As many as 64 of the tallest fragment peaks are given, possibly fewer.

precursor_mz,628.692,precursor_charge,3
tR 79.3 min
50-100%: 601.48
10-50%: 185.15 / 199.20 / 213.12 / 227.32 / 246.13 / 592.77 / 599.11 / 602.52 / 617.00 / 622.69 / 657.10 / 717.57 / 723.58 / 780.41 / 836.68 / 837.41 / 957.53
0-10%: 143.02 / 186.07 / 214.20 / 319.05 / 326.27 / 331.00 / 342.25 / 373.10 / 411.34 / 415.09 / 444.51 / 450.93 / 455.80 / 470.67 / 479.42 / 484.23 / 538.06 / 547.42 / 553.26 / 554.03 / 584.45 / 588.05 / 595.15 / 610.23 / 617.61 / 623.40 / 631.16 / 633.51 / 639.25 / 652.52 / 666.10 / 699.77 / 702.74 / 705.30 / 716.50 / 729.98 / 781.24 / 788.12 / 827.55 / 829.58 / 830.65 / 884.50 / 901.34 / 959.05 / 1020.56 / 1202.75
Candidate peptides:
1. VLLLDEPFGALDAQVRK [confident]
PTMs: none | Formula: C86H142N22O25 | Calculated monoisotopic mass: 1883.0516 Da | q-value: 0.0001
Assigned peaks:
mz,ion
716.50,y6
829.58,y7
450.93,y8²⁺
957.53,y9
479.42,y9²⁺
666.10,y12²⁺
444.51,y12³⁺
723.58,y13²⁺
836.68,y15²⁺
213.12,b2
326.27,b3
780.41,b7
657.10,y12-H2O²⁺
827.55,y15-H2O²⁺
633.51,b12-H2O²⁺
185.15,a2
411.34,a4
584.45,y5-NH3 or b11²⁺
592.77,y11-NH3²⁺ or y11-H2O²⁺
601.48,y5 or y11²⁺
622.69,p-H2O³⁺
781.24,b7 13C

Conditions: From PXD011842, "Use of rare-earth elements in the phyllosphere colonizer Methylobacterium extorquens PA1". The sample was taken from Methylorubrum extorquens PA1. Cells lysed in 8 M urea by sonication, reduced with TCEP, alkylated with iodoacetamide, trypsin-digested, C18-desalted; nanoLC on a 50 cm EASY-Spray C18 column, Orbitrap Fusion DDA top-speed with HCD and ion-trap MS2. Conditions of this sample: strain: PA1; material: bacterial cells; setting: in planta (Arabidopsis thaliana phyllosphere). Enzyme used for proteolysis: trypsin. Run on Orbitrap Fusion, fragmented with HCD. Fragment tolerance: 0.5 m/z.